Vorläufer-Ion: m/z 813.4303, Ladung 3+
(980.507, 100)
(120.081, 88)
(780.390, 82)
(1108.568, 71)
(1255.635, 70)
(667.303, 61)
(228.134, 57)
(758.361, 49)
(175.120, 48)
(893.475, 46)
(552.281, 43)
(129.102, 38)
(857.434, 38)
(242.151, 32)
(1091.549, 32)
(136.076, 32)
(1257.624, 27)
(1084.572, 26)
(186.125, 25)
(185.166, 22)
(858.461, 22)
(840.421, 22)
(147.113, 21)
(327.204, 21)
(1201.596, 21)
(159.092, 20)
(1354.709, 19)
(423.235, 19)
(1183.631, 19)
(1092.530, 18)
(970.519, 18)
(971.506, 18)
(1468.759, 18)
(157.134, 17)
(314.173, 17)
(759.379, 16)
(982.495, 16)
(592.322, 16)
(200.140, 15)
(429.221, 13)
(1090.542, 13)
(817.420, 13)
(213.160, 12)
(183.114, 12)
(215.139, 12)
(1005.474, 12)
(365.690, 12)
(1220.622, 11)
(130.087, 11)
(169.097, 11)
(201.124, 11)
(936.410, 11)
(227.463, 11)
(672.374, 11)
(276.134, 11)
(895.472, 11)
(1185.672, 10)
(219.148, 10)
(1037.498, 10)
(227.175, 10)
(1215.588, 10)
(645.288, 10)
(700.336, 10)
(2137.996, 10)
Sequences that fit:
1. GEKDTNLVLNVFQSLLDEFTR - 90%
Modified residues: none; Chemical formula: C108H172N28O36; Theoretical neutral mass: 2437.2489 Da; Precursor error: +8.3 ppm; Cleavages seen: 14 of 20; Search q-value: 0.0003; Observed mass: 2437.269 Da; Order not shown by the fragments: G1-N6, F19-T20
Peak identities:
(980.507, 100) (y8)
(120.081, 88) (immonium F)
(780.390, 82) (y6)
(1108.568, 71) (y9)
(1255.635, 70) (y10)
(667.303, 61) (y5)
(228.134, 57) (int(NL))
(758.361, 49) (b7)
(175.120, 48) (y1)
(893.475, 46) (y7)
(552.281, 43) (y4)
(129.102, 38) (?)
(857.434, 38) (b8)
(242.151, 32) (?)
(1091.549, 32) (y9-NH3)
(136.076, 32) (?)
(1257.624, 27) (?)
(1084.572, 26) (b10)
(186.125, 25) (?)
(185.166, 22) (int(LV-CO))
(858.461, 22) (?)
(840.421, 22) (b8-NH3)
(147.113, 21) (?)
(327.204, 21) (int(NLV))
(1201.596, 21) (?)
(159.092, 20) (?)
(1354.709, 19) (y11)
(423.235, 19) (y3)
(1183.631, 19) (b11)
(1092.530, 18) (?)
(970.519, 18) (b9)
(971.506, 18) (?)
(1468.759, 18) (y12)
(157.134, 17) (?)
(314.173, 17) (?)
(759.379, 16) (?)
(982.495, 16) (?)
(592.322, 16) (b11++)
(200.140, 15) (int(NL-CO))
(429.221, 13) (b8++)
(1090.542, 13) (y9-H2O)
(817.420, 13) (?)
(213.160, 12) (int(LV))
(183.114, 12) (int(SL-H2O))
(215.139, 12) (?)
(1005.474, 12) (?)
(365.690, 12) (?)
(1220.622, 11) (?)
(130.087, 11) (?)
(169.097, 11) (?)
(201.124, 11) (int(SL))
(936.410, 11) (?)
(227.463, 11) (?)
(672.374, 11) (?)
(276.134, 11) (int(FQ))
(895.472, 11) (?)
(1185.672, 10) (?)
(219.148, 10) (?)
(1037.498, 10) (?)
(227.175, 10) (int(LL))
(1215.588, 10) (?)
(645.288, 10) (b6)
(700.336, 10) (?)
(2137.996, 10) (?)

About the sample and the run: Proteolytic enzyme: trypsin. Tandem mass spectra were obtained by HCD.